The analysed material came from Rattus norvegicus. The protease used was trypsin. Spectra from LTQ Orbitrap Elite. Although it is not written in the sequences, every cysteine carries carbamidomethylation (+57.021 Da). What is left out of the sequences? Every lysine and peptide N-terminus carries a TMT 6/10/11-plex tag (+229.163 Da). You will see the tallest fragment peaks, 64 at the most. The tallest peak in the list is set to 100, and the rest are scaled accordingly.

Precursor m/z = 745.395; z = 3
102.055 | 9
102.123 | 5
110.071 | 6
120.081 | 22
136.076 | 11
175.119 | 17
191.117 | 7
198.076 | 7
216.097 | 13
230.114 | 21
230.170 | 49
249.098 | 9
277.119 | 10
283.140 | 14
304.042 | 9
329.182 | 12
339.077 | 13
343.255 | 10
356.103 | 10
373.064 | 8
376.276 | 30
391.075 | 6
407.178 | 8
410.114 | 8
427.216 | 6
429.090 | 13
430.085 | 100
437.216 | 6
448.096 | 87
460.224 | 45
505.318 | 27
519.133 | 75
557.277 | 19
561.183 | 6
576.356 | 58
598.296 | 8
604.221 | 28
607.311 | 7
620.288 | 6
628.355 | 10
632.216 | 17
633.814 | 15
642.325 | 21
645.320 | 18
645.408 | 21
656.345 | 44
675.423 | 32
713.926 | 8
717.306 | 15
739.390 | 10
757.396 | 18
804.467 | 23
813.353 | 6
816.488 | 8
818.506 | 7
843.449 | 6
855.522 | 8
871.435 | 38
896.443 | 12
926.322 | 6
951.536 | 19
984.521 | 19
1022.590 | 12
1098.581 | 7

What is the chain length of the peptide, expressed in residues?
The peptide has 16 residues.

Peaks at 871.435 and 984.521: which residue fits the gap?
Between the peaks lies a gap of 113.086, matching leucine or isoleucine (L/I), for which the residue mass is 113.084.

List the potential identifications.
DDPVTNLNNAFEVAEK
Match confidence: 0.99

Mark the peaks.
imm. E	102.055
imm. F	120.081
intact tag	230.170
internal-TNL	329.182
y1	376.276
b2	460.224
y2	505.318
b3	557.277
y3	576.356
a4	628.355
b4	656.345
y4	675.423
y11^2+	739.390
b5	757.396
y5	804.467
b6	871.435
y6	951.536
b7	984.521

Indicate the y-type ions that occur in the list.
y1, y2, y3, y4, y5, y6 and y11.

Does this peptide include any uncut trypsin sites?
None were missed.

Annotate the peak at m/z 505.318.
m/z: 505.318 | Ion: y2 | Description: the last 2 residues (EK), charge 1+